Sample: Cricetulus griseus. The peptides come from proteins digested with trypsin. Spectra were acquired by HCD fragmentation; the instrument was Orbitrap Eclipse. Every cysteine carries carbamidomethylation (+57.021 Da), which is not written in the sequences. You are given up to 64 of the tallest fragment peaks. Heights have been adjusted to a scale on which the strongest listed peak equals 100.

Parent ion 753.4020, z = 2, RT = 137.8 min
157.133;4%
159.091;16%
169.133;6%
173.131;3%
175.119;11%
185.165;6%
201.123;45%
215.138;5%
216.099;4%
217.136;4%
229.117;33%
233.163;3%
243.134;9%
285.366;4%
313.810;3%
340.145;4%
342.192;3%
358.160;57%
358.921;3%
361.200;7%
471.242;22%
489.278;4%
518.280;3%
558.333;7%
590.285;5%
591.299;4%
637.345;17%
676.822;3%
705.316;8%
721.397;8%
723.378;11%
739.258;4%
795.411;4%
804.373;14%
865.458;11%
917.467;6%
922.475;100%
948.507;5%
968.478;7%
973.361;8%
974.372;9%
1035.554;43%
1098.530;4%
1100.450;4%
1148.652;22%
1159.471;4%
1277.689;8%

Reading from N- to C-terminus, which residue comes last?
Arginine (R).

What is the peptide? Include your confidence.
1) DLELIGLDYLWR (confidence 0.99)

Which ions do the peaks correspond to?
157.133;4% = ?
159.091;16% = W immonium
169.133;6% = ?
173.131;3% = ?
175.119;11% = y1
185.165;6% = ?
201.123;45% = a2
215.138;5% = internal LE-CO
216.099;4% = ?
217.136;4% = ?
229.117;33% = b2
233.163;3% = ?
243.134;9% = internal LE
285.366;4% = ?
313.810;3% = ?
340.145;4% = b3-H2O
342.192;3% = ?
358.160;57% = b3
358.921;3% = ?
361.200;7% = y2
471.242;22% = b4
489.278;4% = ?
518.280;3% = y8++
558.333;7% = ?
590.285;5% = ?
591.299;4% = ?
637.345;17% = y4
676.822;3% = ?
705.316;8% = ?
721.397;8% = ?
723.378;11% = ?
739.258;4% = ?
795.411;4% = ?
804.373;14% = ?
865.458;11% = y6
917.467;6% = ?
922.475;100% = y7
948.507;5% = ?
968.478;7% = ?
973.361;8% = ?
974.372;9% = ?
1035.554;43% = y8
1098.530;4% = ?
1100.450;4% = ?
1148.652;22% = y9
1159.471;4% = ?
1277.689;8% = y10

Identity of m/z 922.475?
Ion: y7. m/z: 922.475. Corresponds to the last 7 residues (GLDYLWR), charge 1+.